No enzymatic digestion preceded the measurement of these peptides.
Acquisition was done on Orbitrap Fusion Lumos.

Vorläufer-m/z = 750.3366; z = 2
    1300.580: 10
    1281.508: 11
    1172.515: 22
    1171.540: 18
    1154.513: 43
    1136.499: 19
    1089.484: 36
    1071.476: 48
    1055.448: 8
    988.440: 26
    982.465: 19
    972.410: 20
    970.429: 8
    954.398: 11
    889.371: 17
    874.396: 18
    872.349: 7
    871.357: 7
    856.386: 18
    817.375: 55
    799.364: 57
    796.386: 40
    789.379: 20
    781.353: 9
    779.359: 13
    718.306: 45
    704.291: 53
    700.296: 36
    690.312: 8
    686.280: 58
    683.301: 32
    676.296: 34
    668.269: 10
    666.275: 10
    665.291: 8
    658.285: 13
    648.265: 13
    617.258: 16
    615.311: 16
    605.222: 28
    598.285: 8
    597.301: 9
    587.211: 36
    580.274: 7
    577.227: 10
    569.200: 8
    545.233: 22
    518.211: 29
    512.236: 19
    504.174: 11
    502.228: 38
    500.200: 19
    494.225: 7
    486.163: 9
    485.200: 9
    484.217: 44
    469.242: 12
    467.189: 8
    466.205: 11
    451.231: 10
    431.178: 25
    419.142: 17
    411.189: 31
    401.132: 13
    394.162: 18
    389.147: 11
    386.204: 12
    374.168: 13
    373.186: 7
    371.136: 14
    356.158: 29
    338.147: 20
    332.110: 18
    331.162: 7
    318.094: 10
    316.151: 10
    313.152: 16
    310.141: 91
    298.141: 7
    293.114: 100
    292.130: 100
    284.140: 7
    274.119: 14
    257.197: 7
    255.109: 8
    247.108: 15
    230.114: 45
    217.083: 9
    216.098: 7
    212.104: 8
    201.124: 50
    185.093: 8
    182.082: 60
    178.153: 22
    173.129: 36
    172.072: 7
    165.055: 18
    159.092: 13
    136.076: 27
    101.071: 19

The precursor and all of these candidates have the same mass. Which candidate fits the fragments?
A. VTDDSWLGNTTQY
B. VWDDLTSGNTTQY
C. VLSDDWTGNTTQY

A: VTDDSWLGNTTQY. Matched b and y ions by option: 16 for A, 9 for B and 10 for C.

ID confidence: secure, 99%
Fragment annotation:
- 101.07: immonium Q
- 136.08: immonium Y
- 159.09: immonium W
- 172.07: internal GN
- 173.13: a2
- 182.08: y1
- 201.12: b2
- 212.10: internal TQ-H2O
- 216.10: internal NT
- 217.08: internal TD
- 230.11: internal TQ
- 274.12: internal SW
- 292.13: y2-H2O
- 293.11: y2-NH3
- 298.14: b3-H2O
- 310.14: y2
- 313.15: internal TTQ-H2O
- 316.15: b3
- 318.09: internal DDS
- 331.16: internal TTQ
- 332.11: internal TDD
- 371.14: internal DSW-H2O
- 374.17: internal GNTT
- 386.20: internal LGNT
- 389.15: internal DSW
- 394.16: y3-NH3
- 411.19: y3
- 419.14: internal TDDS
- 431.18: b4
- 494.23: y4-H2O
- 500.20: b5-H2O
- 502.23: internal DSWL
- 504.17: internal DDSW
- 512.24: y4
- 518.21: b5
- 665.29: y6-H2O
- 666.28: y6-NH3
- 676.30: a6
- 683.30: y6
- 686.28: b6-H2O
- 704.29: b6
- 779.36: y7-NH3
- 789.38: a7
- 796.39: y7
- 799.36: b7-H2O
- 817.38: b7
- 856.39: b8-H2O
- 874.40: b8
- 970.43: b9-H2O
- 982.47: y8
- 988.44: b9
- 1071.48: b10-H2O
- 1089.48: b10
- 1172.52: b11-H2O
- 1300.58: b12-H2O